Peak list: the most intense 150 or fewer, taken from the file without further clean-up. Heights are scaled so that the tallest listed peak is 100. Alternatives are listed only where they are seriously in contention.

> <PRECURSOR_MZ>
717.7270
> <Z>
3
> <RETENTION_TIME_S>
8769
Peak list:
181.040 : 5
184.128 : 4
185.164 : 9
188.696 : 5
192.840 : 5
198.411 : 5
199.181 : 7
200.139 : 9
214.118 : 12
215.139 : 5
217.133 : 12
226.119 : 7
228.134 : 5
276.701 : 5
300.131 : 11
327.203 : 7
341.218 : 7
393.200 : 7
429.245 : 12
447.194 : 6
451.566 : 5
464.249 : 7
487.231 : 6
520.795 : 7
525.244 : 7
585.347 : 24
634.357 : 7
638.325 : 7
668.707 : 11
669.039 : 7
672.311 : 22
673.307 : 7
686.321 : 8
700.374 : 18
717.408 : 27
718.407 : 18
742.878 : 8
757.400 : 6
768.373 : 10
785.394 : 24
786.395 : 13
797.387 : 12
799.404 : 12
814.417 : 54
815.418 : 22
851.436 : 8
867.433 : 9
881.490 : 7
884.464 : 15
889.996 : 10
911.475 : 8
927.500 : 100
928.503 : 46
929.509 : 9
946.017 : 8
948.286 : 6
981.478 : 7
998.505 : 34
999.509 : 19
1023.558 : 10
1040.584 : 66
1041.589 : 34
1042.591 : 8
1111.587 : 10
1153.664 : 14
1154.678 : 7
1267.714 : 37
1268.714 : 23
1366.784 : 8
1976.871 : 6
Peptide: FPQNGQLVNIILNDRPGQK - confident
Elemental formula: C95H155N29O28; Share of listed intensity explained: 82%; Backbone bonds with an ion: 13 of 18; Source protein: beta-N-acetylhexosaminidase (nagA, Q8KAN2); Location: 409-427; Protein's organism: Chlorobaculum tepidum; Stretches of unproven order: P2-Q3, G5-Q6, P16-K19
Assigned peaks:
m/z 200.139: internal NI-CO
m/z 214.118: internal VN
m/z 217.133: a2
m/z 226.119: internal PQ
m/z 228.134: internal NI
m/z 300.131: internal QNG
m/z 327.203: internal LVN
m/z 341.218: internal QLV
m/z 429.245: y4
m/z 464.249: y8^2+
m/z 487.231: b4
m/z 520.795: y9^2+
m/z 525.244: internal PQNGQ
m/z 585.347: y5
m/z 634.357: y11^2+
m/z 638.325: internal PQNGQL
m/z 668.707: y18^3+
m/z 669.039: y18^3+ iso1
m/z 672.311: b6
m/z 700.374: y6
m/z 757.400: a7
m/z 768.373: b7-NH3
m/z 785.394: b7
m/z 786.395: b7 iso1
m/z 797.387: y7-NH3
m/z 814.417: y7
m/z 815.418: y7 iso1
m/z 867.433: b8-NH3
m/z 881.490: y16-NH3^2+
m/z 884.464: b8
m/z 889.996: y16^2+
m/z 927.500: y8
m/z 928.503: y8 iso1
m/z 929.509: y8 iso2
m/z 981.478: b9-NH3
m/z 998.505: b9
m/z 999.509: b9 iso1
m/z 1023.558: y9-NH3
m/z 1040.584: y9
m/z 1041.589: y9 iso1
m/z 1042.591: y9 iso2
m/z 1111.587: b10
m/z 1153.664: y10
m/z 1154.678: y10 iso1
m/z 1267.714: y11
m/z 1268.714: y11 iso1
m/z 1366.784: y12

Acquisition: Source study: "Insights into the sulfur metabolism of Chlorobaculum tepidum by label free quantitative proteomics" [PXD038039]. Material from Chlorobaculum tepidum TLS was analysed. The sample: material: whole cell lysate; time: 40 hours post incubation. Proteolysis was carried out with trypsin. Precursors were fragmented using HCD.